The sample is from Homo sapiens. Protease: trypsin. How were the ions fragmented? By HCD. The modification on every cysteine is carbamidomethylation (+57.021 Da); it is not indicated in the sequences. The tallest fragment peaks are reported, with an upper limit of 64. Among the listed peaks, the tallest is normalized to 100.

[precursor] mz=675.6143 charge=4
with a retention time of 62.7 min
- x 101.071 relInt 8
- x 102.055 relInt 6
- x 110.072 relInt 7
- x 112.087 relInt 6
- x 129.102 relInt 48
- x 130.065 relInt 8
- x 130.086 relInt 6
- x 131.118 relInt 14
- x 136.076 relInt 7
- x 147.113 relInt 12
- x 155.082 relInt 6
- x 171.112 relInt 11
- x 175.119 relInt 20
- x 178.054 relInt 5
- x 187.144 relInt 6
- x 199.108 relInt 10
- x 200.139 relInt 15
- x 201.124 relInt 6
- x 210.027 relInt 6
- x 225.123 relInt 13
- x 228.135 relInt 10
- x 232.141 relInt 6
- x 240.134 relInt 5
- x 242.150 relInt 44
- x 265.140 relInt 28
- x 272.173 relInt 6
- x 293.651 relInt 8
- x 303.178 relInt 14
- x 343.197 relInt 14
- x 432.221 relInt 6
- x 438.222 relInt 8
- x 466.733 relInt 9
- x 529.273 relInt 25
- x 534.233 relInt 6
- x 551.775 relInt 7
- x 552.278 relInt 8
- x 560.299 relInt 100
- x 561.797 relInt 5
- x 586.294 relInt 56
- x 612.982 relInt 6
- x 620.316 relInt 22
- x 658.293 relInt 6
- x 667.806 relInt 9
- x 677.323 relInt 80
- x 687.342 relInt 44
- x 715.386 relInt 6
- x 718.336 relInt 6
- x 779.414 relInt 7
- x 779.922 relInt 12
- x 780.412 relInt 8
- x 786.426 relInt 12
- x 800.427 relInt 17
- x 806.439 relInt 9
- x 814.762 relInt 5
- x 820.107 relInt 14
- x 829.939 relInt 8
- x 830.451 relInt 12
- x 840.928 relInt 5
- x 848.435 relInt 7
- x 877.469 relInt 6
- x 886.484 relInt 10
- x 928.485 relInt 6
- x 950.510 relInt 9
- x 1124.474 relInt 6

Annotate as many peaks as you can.
175.119,y1+ +R
232.141,y2+ +G
303.178,y3+ +A
432.221,y4+ +E
529.273,y5+ +P
265.140,y5++
586.294,y6+ +G
293.651,y6++
687.342,y7+ +T
800.427,y8+ +L
928.485,y9+ +Q
840.928,y16++
786.426,y22+++
820.107,y23+++ +T
242.150,b2+ +IQ
343.197,b3+ +T
886.484,b16++
950.510,b17++ +Q
225.123,b2-NH3+
101.071,immonium Q
102.055,immonium E
112.087,immonium R-NH3

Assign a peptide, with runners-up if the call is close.
  IQTPPPKKEPPKEETAQLTGPEAGR (99%)

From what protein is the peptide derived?
Protein PRRC2A (PRRC2A, P48634), residues 876 to 900.

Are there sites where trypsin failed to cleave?
missed=3; after K7, K8 and K12.

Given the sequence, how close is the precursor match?
Theoretical m/z 675.6145; mass error -0.3 ppm.

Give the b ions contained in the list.
b2, b3, b16 and b17.